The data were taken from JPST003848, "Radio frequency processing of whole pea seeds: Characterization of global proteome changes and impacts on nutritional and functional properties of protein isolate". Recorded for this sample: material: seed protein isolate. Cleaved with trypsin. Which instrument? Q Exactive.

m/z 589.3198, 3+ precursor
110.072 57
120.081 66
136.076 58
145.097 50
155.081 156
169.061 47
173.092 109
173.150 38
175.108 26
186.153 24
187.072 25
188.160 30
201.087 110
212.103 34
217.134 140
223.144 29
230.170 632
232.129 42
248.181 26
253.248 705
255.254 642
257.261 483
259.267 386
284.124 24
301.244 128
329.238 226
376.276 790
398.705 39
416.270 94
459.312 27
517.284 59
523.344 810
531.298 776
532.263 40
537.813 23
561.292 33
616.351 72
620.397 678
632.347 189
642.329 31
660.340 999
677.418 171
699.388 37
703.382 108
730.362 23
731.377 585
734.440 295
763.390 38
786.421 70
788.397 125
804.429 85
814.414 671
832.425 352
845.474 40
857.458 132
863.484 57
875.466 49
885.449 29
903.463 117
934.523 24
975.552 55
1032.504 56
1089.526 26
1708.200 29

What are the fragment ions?
  376.276 y1 +K[TMT6plex]
  523.344 y2 +F
  620.397 y3 +P
  677.418 y4 +G
  734.440 y5 +G
  863.484 y6 +E
  934.523 y7 +A
  329.238 b1 +[TMT6plex]-V
  416.270 b2 +S
  531.298 b3 +D
  660.340 b4 +E
  731.377 b5 +A
  832.425 b6 +T
  903.463 b7 +A
  1032.504 b8 +E
  1089.526 b9 +G
  845.474 y6-H2O
  642.329 b4-H2O
  814.414 b6-H2O
  885.449 b7-H2O
  301.244 a1
  632.347 a4
  703.382 a5
  804.429 a6
  875.466 a7
  145.097 internal AT-CO
  155.081 internal GP
  169.061 internal EG-H2O
  173.092 internal AT
  187.072 internal EG
  201.087 internal EA
  212.103 internal GGP
  120.081 F immonium
  230.170 tag ion

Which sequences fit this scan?
[TMT6plex]-VSDEATAEGGPFK[TMT6plex], high

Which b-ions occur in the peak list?
b1, b2, b3, b4, b5, b6, b7, b8 and b9.

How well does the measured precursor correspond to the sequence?
Calculation gives m/z 589.3173, hence an error of +4.3 ppm.